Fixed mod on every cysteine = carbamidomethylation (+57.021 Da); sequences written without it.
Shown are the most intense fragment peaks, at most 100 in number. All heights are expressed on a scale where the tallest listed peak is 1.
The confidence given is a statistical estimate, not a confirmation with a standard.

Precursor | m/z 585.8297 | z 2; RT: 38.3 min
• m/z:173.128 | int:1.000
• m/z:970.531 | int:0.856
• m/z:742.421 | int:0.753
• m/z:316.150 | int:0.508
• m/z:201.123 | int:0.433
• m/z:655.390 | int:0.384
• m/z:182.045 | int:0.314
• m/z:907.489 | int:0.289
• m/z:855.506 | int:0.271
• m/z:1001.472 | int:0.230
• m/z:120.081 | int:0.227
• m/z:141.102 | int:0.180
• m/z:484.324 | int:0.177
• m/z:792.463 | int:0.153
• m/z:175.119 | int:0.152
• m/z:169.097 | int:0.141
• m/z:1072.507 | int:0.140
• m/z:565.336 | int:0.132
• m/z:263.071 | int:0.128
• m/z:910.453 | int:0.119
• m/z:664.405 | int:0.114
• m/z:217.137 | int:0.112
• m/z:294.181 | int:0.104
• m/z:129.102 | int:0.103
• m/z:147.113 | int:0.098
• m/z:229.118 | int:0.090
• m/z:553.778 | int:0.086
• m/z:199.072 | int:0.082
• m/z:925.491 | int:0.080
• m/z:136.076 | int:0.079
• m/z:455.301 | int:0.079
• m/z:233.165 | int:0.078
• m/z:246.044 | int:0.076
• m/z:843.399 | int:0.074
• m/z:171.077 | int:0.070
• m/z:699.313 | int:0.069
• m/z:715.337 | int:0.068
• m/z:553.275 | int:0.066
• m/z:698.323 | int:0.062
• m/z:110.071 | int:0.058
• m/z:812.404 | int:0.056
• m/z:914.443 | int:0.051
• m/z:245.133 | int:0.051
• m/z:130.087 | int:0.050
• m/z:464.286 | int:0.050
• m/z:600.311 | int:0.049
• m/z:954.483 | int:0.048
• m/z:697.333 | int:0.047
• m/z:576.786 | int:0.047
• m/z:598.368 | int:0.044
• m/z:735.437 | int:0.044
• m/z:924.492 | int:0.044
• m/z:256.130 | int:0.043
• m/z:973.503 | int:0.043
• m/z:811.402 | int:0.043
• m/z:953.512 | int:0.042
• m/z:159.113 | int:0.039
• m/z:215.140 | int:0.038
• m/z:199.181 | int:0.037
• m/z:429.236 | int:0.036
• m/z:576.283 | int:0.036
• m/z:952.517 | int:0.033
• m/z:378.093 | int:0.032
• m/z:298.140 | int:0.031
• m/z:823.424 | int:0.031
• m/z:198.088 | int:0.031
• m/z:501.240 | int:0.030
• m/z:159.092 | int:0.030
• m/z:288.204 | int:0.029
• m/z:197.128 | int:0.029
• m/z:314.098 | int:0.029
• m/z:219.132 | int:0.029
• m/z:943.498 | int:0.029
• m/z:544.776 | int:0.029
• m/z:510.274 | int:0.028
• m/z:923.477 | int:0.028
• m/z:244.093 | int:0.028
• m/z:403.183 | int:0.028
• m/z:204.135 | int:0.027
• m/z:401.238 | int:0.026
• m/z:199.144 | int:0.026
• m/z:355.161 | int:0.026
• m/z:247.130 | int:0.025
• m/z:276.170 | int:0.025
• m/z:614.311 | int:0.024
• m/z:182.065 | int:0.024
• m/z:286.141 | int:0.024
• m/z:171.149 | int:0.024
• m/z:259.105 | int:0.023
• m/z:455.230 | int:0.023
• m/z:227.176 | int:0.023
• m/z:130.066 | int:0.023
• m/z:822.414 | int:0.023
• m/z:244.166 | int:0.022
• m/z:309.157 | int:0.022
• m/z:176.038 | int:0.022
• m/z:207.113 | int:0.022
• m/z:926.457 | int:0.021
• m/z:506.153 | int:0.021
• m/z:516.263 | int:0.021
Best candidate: SIDLSGNPVLR [0.99]
Chemical formula: C50H87N15O17
Intensity explained: 48%
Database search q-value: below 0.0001
Measured neutral mass: 1169.645 Da
Residues whose order the peaks leave open: S1-I2, P8-V9
Annotation: [(173.13, "a2"), (175.12, "y1"), (197.13, "PV internal"), (201.12, "b2"), (229.12, "ID internal"), (259.11, "SGN internal"), (288.20, "y2"), (298.14, "b3-18"), (316.15, "b3"), (401.24, "a4"), (429.24, "b4"), (484.32, "y4"), (516.26, "b5"), (598.37, "y5"), (655.39, "y6"), (742.42, "y7"), (855.51, "y8"), (952.52, "y9-18"), (953.51, "y9-17"), (970.53, "y9")]
Apparently also in the isolation window: DM(ox)DGAVTGLFK (2+), giving y1 147.11, b2 263.07, y2 294.18, y4 464.29, b5 506.15, y5 565.34, y6 664.41, y7 735.44, y8 792.46, y9 907.49

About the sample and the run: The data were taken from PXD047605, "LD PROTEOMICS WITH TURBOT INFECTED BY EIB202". In terms of species, the sample is from Scophthalmus maximus. Sample conditions: material: liver lipid droplets; time: 48 hours post-injection; treatment: PBS injection (control). Proteins were cut into peptides with trypsin. The spectra come from Q Exactive HF, and fragmentation was by HCD.